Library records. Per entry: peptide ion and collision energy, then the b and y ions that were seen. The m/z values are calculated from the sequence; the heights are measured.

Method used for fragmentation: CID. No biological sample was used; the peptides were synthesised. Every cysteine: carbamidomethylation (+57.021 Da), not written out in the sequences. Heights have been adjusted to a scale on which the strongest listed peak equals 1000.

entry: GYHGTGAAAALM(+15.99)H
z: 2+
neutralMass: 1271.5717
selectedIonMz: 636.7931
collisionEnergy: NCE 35
mz: [221.09, 303.11, 315.16, 322.64, 350.68, 358.15, 379.19, 393.68, 415.17, 416.20, 429.20, 458.22, 485.74, 487.23, 516.22, 526.75, 558.27, 559.26, 573.24, 608.28, 629.31, 644.28, 700.34, 715.32, 757.37, 786.35, 857.39, 858.41, 915.44, 970.47, 1052.49, 1117.51]
I: [70, 140, 20, 50, 40, 330, 50, 120, 150, 180, 60, 80, 50, 310, 200, 1000, 410, 360, 310, 360, 120, 30, 100, 190, 310, 270, 220, 390, 930, 340, 20, 400]
label: ["b2+", "y2+", "y6++", "b7++", "y7++", "b3+", "y8++", "b9++", "b4+", "y3+", "b10++", "y10++", "b11++", "y4+", "b5+", "y11++", "y5+", "b12++", "b6+", "y12++", "y6+", "b7+", "y7+", "b8+", "y8+", "b9+", "b10+", "y9+", "y10+", "b11+", "y11+", "b12+"]

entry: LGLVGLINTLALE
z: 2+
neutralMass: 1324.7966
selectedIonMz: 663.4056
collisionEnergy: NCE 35
mz: [261.14, 284.20, 332.18, 383.27, 440.29, 445.27, 546.31, 553.37, 773.44, 780.50, 881.55, 886.52, 943.55, 994.63, 1042.61, 1065.67, 1178.75]
I: [270, 40, 110, 150, 50, 80, 90, 720, 410, 80, 70, 40, 220, 310, 40, 1000, 750]
label: ["y2+", "b3+", "y3+", "b4+", "b5+", "y4+", "y5+", "b6+", "y7+", "b8+", "b9+", "y8+", "y9+", "b10+", "y10+", "b11+", "b12+"]

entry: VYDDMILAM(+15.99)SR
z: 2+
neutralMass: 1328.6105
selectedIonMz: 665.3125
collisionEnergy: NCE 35
mz: [262.15, 263.14, 378.17, 409.19, 480.22, 493.19, 534.25, 593.31, 615.78, 624.23, 706.39, 737.32, 837.43, 850.40, 921.44, 952.46, 1067.49, 1068.47, 1155.51, 1230.55]
I: [110, 70, 50, 330, 740, 90, 10, 1000, 50, 230, 440, 490, 130, 420, 210, 140, 430, 270, 30, 20]
label: ["y2+", "b2+", "b3+", "y3+", "y4+", "b4+", "y9++", "y5+", "y10++", "b5+", "y6+", "b6+", "y7+", "b7+", "b8+", "y8+", "y9+", "b9+", "b10+", "y10+"]

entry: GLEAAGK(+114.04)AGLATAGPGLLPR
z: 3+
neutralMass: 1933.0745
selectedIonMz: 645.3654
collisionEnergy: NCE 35
mz: [272.17, 278.18, 300.16, 326.71, 355.22, 371.19, 385.26, 390.74, 406.72, 435.23, 441.26, 442.23, 476.78, 491.77, 498.34, 499.25, 527.29, 533.32, 555.36, 561.84, 577.81, 597.35, 613.33, 652.41, 690.37, 709.44, 718.88, 741.39, 746.93, 775.42, 780.47, 782.45, 812.43, 817.97, 831.96, 869.45, 880.49, 881.52, 882.49, 939.03, 952.56, 982.53, 1053.57, 1065.64, 1122.66, 1154.62, 1225.65, 1282.68]
I: [280, 10, 90, 370, 200, 110, 370, 50, 20, 30, 130, 290, 180, 100, 150, 150, 70, 90, 200, 120, 210, 180, 560, 670, 30, 1000, 140, 250, 460, 390, 280, 260, 250, 240, 930, 110, 70, 200, 170, 80, 50, 90, 70, 10, 10, 30, 40, 100]
label: ["y2+", "y5++", "b3+", "y6++", "y7++", "b4+", "y3+", "y8++", "b8++", "b9++", "y9++", "b5+", "y10++", "b10++", "y4+", "b6+", "b11++", "y11++", "y5+", "y12++", "b12++", "y13++", "b13++", "y6+", "b15++", "y7+", "b16++", "b7+", "y15++", "b17++", "y8+", "y16++", "b8+", "y17++", "b18++", "b9+", "b19++", "y9+", "y18++", "y19++", "y10+", "b10+", "b11+", "y11+", "y12+", "b12+", "b13+", "b14+"]

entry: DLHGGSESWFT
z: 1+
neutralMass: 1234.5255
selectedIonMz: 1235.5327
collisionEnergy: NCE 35
mz: [366.18, 423.20, 480.22, 567.25, 696.29, 783.33, 870.36, 969.41, 1007.42, 1116.47, 1120.51]
I: [20, 20, 30, 50, 160, 160, 80, 420, 400, 1000, 200]
label: ["b3+", "b4+", "b5+", "b6+", "b7+", "b8+", "y8+", "b9+", "y9+", "b10+", "y10+"]

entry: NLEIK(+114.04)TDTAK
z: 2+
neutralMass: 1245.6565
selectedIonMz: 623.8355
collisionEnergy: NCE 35
mz: [218.15, 228.13, 319.20, 356.70, 357.18, 389.21, 407.23, 434.22, 445.75, 464.74, 470.26, 510.27, 515.26, 535.27, 550.78, 566.81, 712.40, 777.41, 813.45, 890.49, 928.47, 1019.54, 1029.52, 1100.56, 1132.62]
I: [20, 590, 200, 100, 450, 20, 20, 200, 140, 70, 280, 460, 260, 570, 150, 1000, 150, 880, 200, 1000, 130, 920, 50, 80, 10]
label: ["y2+", "b2+", "y3+", "b5++", "b3+", "y6++", "b6++", "y4+", "y7++", "b7++", "b4+", "y8++", "b8++", "y5+", "b9++", "y9++", "b5+", "y6+", "b6+", "y7+", "b7+", "y8+", "b8+", "b9+", "y9+"]

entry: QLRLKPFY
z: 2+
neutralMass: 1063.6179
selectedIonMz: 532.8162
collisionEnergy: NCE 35
mz: [242.15, 329.15, 368.75, 398.25, 426.20, 442.28, 511.34, 554.30, 639.43, 736.48, 823.48]
I: [21, 106, 64, 64, 553, 319, 617, 43, 1000, 21, 43]
label: ["b2+", "y2+", "b6++", "b3+", "y3+", "b7++", "b4+", "y4+", "b5+", "b6+", "y6+"]

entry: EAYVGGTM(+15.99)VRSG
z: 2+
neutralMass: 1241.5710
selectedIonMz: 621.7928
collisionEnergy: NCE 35
mz: [201.09, 319.17, 362.18, 364.15, 390.69, 418.24, 440.22, 463.22, 520.24, 521.75, 540.76, 557.27, 565.28, 577.26, 584.28, 666.32, 678.31, 723.35, 780.37, 825.34, 879.44, 924.41, 1042.50, 1080.51]
I: [20, 220, 10, 200, 30, 210, 190, 210, 100, 380, 230, 110, 200, 300, 220, 130, 20, 250, 1000, 110, 340, 90, 60, 10]
label: ["b2+", "y3+", "y7++", "b3+", "y8++", "y4+", "y9++", "b4+", "b5+", "y10++", "b10++", "y11++", "y5+", "b6+", "b11++", "y6+", "b7+", "y7+", "y8+", "b8+", "y9+", "b9+", "y10+", "b10+"]

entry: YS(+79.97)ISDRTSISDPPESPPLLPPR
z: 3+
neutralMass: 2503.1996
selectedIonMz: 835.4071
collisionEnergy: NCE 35
mz: [298.20, 346.73, 369.22, 395.25, 438.77, 482.31, 495.70, 503.29, 551.82, 552.24, 595.39, 600.34, 646.21, 653.27, 657.86, 692.45, 701.80, 750.32, 757.91, 789.50, 801.43, 814.85, 858.36, 876.53, 903.36, 906.89, 930.00, 955.41, 987.52, 990.39, 1005.57, 1011.96, 1068.50, 1087.58, 1102.63, 1103.48, 1117.02, 1165.55, 1171.08, 1190.51, 1199.68, 1305.54]
I: [10, 20, 80, 60, 20, 40, 10, 10, 30, 10, 20, 530, 20, 40, 20, 50, 30, 50, 70, 160, 40, 1000, 60, 60, 10, 20, 20, 20, 10, 10, 50, 40, 90, 20, 70, 30, 30, 10, 20, 20, 50, 150]
label: ["y5++", "y6++", "y3+", "y7++", "y8++", "y4+", "b8++", "y9++", "y10++", "b9++", "y5+", "y11++", "b5+", "b11++", "y12++", "y6+", "b12++", "b13++", "y14++", "y7+", "y15++", "b14++", "b15++", "y8+", "b7+", "b16++", "y17++", "b17++", "y18++", "b8+", "y9+", "b18++", "b19++", "y20++", "y10+", "b9+", "b20++", "b21++", "y21++", "b10+", "y11+", "b11+"]

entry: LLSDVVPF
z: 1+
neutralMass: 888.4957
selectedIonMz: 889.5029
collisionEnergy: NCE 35
mz: [263.14, 314.21, 362.21, 429.23, 528.30, 627.37, 724.42, 776.42]
I: [10, 10, 20, 40, 70, 1000, 250, 10]
label: ["y2+", "b3+", "y3+", "b4+", "b5+", "b6+", "b7+", "y7+"]